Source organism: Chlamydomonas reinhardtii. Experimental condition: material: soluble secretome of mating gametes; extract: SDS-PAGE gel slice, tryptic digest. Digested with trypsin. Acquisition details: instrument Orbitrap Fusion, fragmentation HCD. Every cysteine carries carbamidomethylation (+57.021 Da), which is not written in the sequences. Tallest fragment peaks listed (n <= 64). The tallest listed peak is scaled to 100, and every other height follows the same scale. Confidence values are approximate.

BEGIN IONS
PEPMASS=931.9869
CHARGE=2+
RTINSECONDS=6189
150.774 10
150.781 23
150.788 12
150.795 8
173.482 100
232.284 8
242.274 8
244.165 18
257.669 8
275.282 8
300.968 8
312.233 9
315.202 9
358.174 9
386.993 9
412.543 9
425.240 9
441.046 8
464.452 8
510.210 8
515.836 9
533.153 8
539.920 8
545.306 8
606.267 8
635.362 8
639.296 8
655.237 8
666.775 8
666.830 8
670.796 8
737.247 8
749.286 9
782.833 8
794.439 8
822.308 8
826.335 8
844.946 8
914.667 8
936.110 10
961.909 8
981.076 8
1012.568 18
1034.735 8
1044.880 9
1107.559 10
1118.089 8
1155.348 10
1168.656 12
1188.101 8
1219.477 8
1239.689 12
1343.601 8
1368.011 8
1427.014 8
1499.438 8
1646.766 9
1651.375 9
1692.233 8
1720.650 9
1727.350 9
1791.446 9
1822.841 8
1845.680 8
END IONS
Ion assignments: 244.165 y2 +PK, 315.202 y3 +A, 1012.568 y9, 1168.656 y11 +GV, 1239.689 y12 +A, 606.267 b7-H2O
Leading candidate: GYAGAGFAGVLIEDQVAPK
Chance of being right: 0.90
Elemental formula: C85H131N21O26 | Theoretical neutral mass: 1861.9574 Da | Precursor error: +1.0 ppm | Intensity explained: 12% | Bond coverage: 5 of 18 | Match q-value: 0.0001 | Source protein: Isocitrate lyase (CHLRE_03g149250v5, A0A2K3DVM0) | Location: 150-168 | Organism: Chlamydomonas reinhardtii | Observed mass: 1861.959 Da